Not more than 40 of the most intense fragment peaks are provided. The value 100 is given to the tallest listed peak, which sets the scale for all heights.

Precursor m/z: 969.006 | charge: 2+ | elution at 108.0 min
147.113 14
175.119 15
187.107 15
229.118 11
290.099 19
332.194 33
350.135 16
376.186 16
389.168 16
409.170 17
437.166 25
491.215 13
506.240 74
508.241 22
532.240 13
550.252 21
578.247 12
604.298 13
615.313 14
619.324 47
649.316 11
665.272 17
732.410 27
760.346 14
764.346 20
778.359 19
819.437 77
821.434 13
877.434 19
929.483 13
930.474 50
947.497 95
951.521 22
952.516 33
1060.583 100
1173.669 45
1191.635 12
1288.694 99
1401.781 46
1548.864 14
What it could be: {"VSSDFLDLIQSLLC[+71.0371]GQK": "very high"}
Modifications: propionamide on C14; Chemical formula: C85H141N21O28S; Share of listed intensity explained: 78%; Protein match: Citron Rho-interacting kinase (CIT, O14578)
Peaks accounted for: y1 = 147.113, b2 = 187.107, int LD = 229.118, int SSD = 290.099, y3 = 332.194, int SDF = 350.135, int DFL = 376.186, b4 = 389.168, int SSDF = 437.166, int DFLD = 491.215, y4 = 506.240, y5 = 619.324, b6 = 649.316, y6 = 732.410, b7 = 764.346, y7 = 819.437, b8 = 877.434, y8-H2O = 929.483, y8-NH3 = 930.474, y8 = 947.497, y9 = 1060.583, y10 = 1173.669, y11 = 1288.694, y12 = 1401.781, y13 = 1548.864

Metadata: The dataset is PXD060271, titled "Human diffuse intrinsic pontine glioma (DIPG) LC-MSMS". organism=Homo sapiens. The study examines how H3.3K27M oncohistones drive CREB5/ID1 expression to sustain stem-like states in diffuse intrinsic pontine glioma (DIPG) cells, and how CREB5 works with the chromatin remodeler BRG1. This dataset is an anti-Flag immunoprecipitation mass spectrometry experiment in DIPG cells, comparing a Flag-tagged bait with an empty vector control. Whole cell lysates pulled down with anti-Flag affinity gel; eluates run on SDS-PAGE, Coomassie-stained, all bands excised and in-gel digested; LC-MS/MS on Q Exactive HF; proteins searched against human UniProt at 1% FDR. Digested with trypsin. Peptides were fragmented with HCD and the spectra were recorded on Q Exactive HF.